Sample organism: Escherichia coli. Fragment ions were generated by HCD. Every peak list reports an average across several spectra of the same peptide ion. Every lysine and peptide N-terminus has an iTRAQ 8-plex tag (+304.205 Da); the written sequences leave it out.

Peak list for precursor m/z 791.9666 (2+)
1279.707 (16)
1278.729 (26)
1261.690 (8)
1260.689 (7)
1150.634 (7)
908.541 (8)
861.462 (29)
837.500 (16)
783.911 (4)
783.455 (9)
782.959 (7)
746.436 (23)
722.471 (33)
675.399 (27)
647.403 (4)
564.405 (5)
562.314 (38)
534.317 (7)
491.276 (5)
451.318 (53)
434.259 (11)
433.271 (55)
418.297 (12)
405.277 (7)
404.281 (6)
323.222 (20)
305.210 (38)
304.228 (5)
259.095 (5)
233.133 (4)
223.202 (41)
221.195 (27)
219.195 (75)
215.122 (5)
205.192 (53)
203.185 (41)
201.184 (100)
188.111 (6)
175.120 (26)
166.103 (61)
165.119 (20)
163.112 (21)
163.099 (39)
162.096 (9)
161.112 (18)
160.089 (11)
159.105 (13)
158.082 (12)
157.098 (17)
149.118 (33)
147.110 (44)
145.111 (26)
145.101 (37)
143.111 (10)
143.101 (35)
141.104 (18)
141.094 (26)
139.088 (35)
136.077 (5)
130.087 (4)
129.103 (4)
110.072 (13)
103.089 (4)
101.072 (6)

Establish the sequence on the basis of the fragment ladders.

Given a precursor m/z of 791.9666 and a charge of 2+, the neutral mass equals 1581.919 Da.

y series, reading in from the C-terminus, initial value water plus a proton (19.018):
y1 451.318: +432.300 = K(+304.21)
y2 564.405: +113.087 = L/I
y4 722.471: +158.066 = a gap that could be A + S, or G + T
y5 837.500: +115.029 = a gap consistent with D
y6 908.541: +71.041 = A
Final y -> MH+: 674.38 = a gap (residues unknown)

Here is the b series, read from the N-terminus and starting from a proton (1.007):
b1 433.271: +432.264 = Q with the terminal +304.21
b2 562.314: +129.043 = E
b3 675.399: +113.085 = L/I
b4 746.436: +71.037 = A
b5 861.462: +115.026 = a gap consistent with D

From these steps alone: QELA{115.026}{158.066}LK. Each L may be isoleucine.

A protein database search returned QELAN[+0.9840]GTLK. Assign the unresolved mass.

Gap 115.026 -> N[+0.9840] (115.027)
Gap 158.066 -> GT (158.069)
Total: 1581.919 Da calculated, 1581.919 Da from the precursor.

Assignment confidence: 0.99
Peak assignments: 451.318 is y1+; 564.405 is y2+; 722.471 is y4+; 837.500 is y5+; 908.541 is y6+; 433.271 is b1+; 562.314 is b2+; 675.399 is b3+; 746.436 is b4+; 861.462 is b5+; 405.277 is a1+; 534.317 is a2+; 647.403 is a3+; 782.959 is precursor-H2O++; 783.455 is precursor-NH3++; 101.072 is immonium Q; 305.210 is tag ion